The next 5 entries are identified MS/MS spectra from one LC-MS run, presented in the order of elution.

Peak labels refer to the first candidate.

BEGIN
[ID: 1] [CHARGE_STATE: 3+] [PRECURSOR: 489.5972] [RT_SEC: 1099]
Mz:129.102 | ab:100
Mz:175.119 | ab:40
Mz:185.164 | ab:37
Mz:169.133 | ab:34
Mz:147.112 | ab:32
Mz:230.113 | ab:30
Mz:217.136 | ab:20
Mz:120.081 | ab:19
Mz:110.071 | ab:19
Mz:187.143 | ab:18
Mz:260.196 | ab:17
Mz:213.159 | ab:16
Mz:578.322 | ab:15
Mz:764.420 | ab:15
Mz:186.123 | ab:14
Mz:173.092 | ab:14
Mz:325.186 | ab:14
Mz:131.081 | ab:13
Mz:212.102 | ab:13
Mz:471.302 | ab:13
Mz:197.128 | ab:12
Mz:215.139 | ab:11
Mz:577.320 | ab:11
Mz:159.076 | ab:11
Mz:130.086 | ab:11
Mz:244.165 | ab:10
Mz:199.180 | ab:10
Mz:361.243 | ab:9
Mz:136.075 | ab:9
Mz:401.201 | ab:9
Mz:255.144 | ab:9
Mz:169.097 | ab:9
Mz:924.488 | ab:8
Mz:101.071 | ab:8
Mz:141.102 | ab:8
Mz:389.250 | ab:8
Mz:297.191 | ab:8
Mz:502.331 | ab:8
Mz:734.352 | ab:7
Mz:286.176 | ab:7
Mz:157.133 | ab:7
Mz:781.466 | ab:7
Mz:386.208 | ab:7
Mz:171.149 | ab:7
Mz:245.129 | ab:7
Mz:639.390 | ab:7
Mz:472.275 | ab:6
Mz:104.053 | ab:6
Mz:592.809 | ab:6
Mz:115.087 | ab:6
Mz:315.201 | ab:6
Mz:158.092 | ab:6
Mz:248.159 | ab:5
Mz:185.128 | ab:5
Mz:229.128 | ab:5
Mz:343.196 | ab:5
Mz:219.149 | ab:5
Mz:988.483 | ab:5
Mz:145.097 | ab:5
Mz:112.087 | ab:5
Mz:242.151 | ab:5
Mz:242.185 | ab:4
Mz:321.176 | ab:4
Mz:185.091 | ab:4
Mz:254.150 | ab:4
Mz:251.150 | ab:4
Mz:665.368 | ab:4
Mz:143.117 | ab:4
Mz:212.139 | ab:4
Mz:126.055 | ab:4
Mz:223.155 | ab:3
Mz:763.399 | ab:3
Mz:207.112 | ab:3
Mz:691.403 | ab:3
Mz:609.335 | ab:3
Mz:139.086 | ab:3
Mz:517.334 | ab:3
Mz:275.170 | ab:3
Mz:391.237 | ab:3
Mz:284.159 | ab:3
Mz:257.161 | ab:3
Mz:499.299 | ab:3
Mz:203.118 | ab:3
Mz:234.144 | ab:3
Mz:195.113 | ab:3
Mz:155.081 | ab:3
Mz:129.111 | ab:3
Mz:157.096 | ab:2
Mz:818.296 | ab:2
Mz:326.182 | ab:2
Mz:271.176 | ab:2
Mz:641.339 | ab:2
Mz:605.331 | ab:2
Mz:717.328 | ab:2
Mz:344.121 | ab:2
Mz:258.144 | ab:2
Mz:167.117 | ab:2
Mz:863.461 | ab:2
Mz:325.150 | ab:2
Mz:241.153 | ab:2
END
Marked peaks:
  175.119 y1
  389.250 y3
  502.331 y4
  639.390 y5
  988.483 y8
  592.809 y10²⁺
  641.339 y11²⁺
  186.123 b2
  158.092 y1-NH3
  271.176 y2-NH3
  924.488 y8-CH4SO
  609.335 y11-CH4SO²⁺
  169.097 b2-NH3
  104.053 M immonium
  110.071 H immonium
  112.087 R-NH3 immonium
Possible sequences:
1) GKPPVSM(+15.99)DHLTIR (prob. 0.90)
Chemical formula: C63H107N19O19S
Precursor error: -0.9 ppm
Matched intensity: 16%
Cleavages seen: 7 of 12
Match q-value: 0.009
Order not fixed by the main ion series: G1-K2, P4-V5, S6-D8, T11-I12

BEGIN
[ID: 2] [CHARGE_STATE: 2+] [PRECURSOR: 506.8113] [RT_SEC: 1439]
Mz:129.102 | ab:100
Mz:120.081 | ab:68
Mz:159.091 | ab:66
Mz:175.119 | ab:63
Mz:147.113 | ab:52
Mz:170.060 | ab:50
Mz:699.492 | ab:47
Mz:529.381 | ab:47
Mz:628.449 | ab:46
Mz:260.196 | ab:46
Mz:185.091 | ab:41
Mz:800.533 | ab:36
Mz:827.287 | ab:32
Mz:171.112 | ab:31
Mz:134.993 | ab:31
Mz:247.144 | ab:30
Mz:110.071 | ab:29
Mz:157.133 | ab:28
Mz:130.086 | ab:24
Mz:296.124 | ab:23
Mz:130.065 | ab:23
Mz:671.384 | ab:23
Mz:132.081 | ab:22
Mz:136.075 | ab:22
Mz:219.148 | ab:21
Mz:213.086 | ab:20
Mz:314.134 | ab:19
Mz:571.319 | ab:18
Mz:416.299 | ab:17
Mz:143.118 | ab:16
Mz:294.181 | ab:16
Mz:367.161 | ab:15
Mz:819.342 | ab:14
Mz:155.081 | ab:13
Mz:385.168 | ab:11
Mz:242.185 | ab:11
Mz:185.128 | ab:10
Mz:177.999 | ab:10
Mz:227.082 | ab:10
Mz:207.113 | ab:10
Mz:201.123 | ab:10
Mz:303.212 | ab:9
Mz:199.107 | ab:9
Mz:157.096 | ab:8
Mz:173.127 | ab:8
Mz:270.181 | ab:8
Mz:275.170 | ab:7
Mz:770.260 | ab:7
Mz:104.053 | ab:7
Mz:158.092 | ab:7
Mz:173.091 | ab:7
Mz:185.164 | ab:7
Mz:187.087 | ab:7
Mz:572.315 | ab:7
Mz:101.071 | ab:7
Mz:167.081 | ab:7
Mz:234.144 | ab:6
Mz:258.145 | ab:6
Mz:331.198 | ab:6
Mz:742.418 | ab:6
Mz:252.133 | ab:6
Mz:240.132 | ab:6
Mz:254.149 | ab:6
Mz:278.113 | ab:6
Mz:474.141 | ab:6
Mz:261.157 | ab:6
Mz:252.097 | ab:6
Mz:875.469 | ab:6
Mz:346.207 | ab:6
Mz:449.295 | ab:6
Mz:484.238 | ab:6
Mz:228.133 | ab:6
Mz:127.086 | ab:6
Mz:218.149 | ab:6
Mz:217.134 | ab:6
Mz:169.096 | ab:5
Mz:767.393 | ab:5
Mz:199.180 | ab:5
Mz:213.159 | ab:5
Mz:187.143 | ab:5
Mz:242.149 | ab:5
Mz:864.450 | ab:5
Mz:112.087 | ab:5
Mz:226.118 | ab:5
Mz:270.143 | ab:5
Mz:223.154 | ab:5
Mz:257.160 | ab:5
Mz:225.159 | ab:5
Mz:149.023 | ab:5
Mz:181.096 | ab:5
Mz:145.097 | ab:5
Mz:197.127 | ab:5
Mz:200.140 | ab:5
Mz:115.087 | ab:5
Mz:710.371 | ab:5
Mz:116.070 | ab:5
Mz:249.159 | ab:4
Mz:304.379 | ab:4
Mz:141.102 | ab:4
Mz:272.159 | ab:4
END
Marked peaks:
  175.119 y1
  303.212 y2
  416.299 y3
  529.381 y4
  628.449 y5
  699.492 y6
  800.533 y7
  449.295 y8²⁺
  213.086 b2
  314.134 b3
  385.168 b4
  484.238 b5
  158.092 y1-NH3
  296.124 b3-H2O
  367.161 b4-H2O
  185.091 a2
  252.133 int PTA-H2O
  254.149 int TAV-H2O
  270.143 int PTA
  272.159 int TAV
  112.087 R-NH3 immonium
Possible sequences:
1) DPTAVLIKR (prob. 0.99)
Chemical formula: C45H81N13O13
Precursor error: +0.4 ppm
Matched intensity: 28%
Cleavages seen: 8 of 8
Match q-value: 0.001
Order not fixed by the main ion series: none

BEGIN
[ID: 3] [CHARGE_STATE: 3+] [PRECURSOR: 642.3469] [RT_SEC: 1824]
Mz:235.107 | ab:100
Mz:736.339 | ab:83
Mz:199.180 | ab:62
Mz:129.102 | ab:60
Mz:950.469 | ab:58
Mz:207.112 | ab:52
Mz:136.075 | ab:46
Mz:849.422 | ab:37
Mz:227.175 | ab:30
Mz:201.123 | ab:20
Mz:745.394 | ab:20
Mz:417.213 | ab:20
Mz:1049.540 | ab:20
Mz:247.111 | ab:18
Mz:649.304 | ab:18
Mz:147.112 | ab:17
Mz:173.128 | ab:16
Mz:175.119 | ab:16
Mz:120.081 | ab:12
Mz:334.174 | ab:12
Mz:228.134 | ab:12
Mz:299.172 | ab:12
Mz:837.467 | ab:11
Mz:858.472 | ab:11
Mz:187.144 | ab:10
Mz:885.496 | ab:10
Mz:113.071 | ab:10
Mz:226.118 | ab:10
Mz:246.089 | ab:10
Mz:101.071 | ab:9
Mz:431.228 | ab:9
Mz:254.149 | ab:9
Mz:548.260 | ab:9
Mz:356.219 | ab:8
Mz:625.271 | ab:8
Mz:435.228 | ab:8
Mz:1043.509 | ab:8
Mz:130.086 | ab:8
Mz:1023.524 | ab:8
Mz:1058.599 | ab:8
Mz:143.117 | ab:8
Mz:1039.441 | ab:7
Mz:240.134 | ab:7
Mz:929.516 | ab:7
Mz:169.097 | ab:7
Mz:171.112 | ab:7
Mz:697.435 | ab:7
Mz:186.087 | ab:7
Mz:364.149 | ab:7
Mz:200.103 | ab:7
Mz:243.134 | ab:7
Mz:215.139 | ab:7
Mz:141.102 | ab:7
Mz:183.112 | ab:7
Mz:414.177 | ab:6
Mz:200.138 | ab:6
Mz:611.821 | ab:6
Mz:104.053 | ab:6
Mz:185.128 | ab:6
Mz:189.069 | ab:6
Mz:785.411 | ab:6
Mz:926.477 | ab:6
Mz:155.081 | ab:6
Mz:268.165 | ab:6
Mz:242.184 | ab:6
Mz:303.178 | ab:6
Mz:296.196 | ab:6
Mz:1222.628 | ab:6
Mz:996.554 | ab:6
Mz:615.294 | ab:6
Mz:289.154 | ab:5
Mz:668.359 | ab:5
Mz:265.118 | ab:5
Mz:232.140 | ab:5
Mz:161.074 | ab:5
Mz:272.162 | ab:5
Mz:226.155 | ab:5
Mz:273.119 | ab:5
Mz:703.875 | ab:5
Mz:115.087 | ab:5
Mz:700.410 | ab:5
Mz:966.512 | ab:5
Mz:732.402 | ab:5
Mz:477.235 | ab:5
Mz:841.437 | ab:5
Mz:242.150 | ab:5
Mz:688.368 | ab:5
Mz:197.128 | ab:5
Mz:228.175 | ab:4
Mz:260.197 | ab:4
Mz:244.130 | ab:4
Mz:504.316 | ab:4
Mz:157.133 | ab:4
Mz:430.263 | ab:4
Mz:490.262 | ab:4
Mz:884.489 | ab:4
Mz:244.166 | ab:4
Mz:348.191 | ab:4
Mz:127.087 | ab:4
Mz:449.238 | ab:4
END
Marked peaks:
  147.112 y1
  430.263 y4
  700.410 y7
  837.467 y8
  1023.524 y10
  1222.628 y12
  611.821 y12²⁺
  668.359 y13²⁺
  703.875 y14²⁺
  785.411 y15²⁺
  227.175 b2
  356.219 b3
  129.102 y1-H2O
  130.086 y1-NH3
  884.489 b8-H2O
  199.180 a2
  101.071 Q immonium
  136.075 Y immonium
Possible sequences:
1) LLEYALAQADHGGRPSVK (prob. 0.99)
Chemical formula: C85H137N25O26
Precursor error: +1.1 ppm
Matched intensity: 24%
Cleavages seen: 10 of 17
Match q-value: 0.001
Order not fixed by the main ion series: A7-Q8, A9-D10, G12-R14, P15-V17

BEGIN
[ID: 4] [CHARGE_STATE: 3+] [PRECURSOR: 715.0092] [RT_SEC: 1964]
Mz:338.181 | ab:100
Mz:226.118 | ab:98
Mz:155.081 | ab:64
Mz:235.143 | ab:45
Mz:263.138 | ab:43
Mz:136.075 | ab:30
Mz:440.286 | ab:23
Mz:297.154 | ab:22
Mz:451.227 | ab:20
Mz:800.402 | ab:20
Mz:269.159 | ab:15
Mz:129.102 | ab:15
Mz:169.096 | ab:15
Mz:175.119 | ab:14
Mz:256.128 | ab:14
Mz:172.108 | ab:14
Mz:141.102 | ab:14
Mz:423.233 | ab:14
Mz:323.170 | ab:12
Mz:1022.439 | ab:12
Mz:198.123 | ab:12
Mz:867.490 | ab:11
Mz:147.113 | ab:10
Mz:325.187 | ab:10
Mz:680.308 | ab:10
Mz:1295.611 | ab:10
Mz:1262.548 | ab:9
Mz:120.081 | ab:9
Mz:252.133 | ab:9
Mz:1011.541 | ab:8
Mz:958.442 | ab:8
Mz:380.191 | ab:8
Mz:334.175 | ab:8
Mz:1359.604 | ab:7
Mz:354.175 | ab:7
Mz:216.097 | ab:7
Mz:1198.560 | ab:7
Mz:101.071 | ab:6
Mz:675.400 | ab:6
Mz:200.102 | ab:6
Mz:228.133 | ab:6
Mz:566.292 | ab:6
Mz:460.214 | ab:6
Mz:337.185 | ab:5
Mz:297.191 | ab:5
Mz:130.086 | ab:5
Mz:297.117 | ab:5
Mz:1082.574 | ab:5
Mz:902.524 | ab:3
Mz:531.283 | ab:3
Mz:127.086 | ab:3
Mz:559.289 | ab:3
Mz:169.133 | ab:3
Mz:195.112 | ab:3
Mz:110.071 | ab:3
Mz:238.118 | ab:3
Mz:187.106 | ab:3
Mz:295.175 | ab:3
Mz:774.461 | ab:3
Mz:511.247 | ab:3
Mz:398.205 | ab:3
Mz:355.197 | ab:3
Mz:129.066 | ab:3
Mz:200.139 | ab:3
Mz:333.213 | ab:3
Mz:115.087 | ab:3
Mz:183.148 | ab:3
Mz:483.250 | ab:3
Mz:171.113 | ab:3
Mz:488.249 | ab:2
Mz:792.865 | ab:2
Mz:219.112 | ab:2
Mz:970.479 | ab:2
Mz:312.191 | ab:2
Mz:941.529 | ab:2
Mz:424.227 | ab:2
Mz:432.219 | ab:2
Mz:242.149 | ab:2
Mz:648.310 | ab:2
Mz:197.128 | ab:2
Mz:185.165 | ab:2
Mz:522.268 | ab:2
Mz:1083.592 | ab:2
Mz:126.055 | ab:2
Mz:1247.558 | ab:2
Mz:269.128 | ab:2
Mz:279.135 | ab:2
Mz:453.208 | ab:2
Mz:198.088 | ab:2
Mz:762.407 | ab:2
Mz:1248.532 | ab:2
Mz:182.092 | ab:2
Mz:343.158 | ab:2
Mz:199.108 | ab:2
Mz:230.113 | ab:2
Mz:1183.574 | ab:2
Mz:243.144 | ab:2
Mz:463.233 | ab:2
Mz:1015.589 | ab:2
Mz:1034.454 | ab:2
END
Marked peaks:
  175.119 y1
  338.181 y2
  453.208 y3
  566.292 y4
  800.402 y6
  1359.604 y11
  680.308 y11²⁺
  792.865 y14²⁺
  263.138 b2
  334.175 b3
  488.249 b5
  559.289 b6
  1198.560 y10-CH4SO
  1295.611 y11-CH4SO
  648.310 y11-CH4SO²⁺
  235.143 a2
  226.118 int APG
  297.154 int APGA
  323.170 int PGAP
  380.191 int PGAPG
  451.227 int PGAPGA
  110.071 H immonium
  136.075 Y immonium
Possible sequences:
1) VYAPGAPGAPPMSM(+15.99)PHLDYR (prob. 0.85)
2) VYAPGAPGAPPM(+15.99)SMPHLDYR (prob. 0.10)
Chemical formula: C96H143N25O27S2
Precursor error: +1.4 ppm
Matched intensity: 50%
Cleavages seen: 10 of 19
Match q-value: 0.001
Order not fixed by the main ion series: V1-Y2, P4-G5, P7-A9, P10-M14, P15-H16

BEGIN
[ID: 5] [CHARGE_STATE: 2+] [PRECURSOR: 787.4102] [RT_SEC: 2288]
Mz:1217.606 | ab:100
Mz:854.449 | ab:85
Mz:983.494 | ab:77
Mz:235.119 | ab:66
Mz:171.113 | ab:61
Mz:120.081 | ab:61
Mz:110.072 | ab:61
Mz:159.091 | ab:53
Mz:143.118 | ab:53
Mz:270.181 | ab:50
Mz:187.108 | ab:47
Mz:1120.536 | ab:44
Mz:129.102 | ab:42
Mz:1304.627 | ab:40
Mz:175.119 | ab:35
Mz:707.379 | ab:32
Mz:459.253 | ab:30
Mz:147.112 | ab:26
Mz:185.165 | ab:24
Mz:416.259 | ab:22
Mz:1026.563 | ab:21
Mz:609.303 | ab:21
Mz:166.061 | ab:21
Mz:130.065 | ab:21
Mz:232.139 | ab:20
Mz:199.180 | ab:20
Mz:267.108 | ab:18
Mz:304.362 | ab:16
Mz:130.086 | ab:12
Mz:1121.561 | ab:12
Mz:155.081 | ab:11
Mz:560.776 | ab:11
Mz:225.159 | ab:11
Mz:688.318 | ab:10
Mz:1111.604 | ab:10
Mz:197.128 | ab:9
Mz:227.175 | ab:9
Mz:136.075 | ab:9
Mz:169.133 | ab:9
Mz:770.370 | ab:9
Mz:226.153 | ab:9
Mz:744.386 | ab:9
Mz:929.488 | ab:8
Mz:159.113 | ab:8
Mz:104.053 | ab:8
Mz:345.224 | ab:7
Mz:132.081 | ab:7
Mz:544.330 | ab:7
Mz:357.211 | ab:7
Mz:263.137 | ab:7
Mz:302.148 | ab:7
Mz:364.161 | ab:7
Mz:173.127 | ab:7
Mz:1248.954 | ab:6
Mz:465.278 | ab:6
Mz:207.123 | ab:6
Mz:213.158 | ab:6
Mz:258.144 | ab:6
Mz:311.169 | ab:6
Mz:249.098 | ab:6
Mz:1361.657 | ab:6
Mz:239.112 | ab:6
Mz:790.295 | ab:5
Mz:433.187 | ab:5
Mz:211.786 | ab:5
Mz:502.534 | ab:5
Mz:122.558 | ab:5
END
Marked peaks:
  175.119 y1
  232.139 y2
  345.224 y3
  416.259 y4
  707.379 y6
  854.449 y7
  983.494 y8
  1120.536 y9
  560.776 y9²⁺
  1217.606 y10
  609.303 y10²⁺
  1304.627 y11
  171.113 b2
  270.181 b3
  357.211 b4
  143.118 a2
  159.113 int VS-CO
  185.165 int LV-CO
  187.108 int VS
  207.123 int PH-CO
  213.158 int LV
  235.119 int PH
  239.112 int HE-CO
  249.098 int HE-H2O
  267.108 int HE
  364.161 int PHE
  110.072 H immonium
  120.081 F immonium
  136.075 Y immonium
Possible sequences:
1) GLVSPHEFYQAIGR (prob. 0.99)
Chemical formula: C72H108N20O20
Precursor error: +0.6 ppm
Matched intensity: 68%
Cleavages seen: 11 of 13
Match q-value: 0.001
Order not fixed by the main ion series: G1-L2, Y9-Q10

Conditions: The sample was sourced from Prorocentrum donghaiense. Metaproteomic comparison of field-collected cells of the bloom-forming marine dinoflagellate Prorocentrum donghaiense at non-bloom, mid-bloom and late-bloom stages, asking how high biomass growth is sustained under low CO2 and inorganic nutrients. The deposited runs appear to be high-pH fractions of peptide samples. Sample details: material: cells (field phytoplankton); setting: coastal sea, dinoflagellate bloom area; extract: tryptic peptides, high-pH reversed-phase fraction. Digestion of the proteins employed trypsin. The instrument was Q Exactive HF, and the fragmentation method was HCD.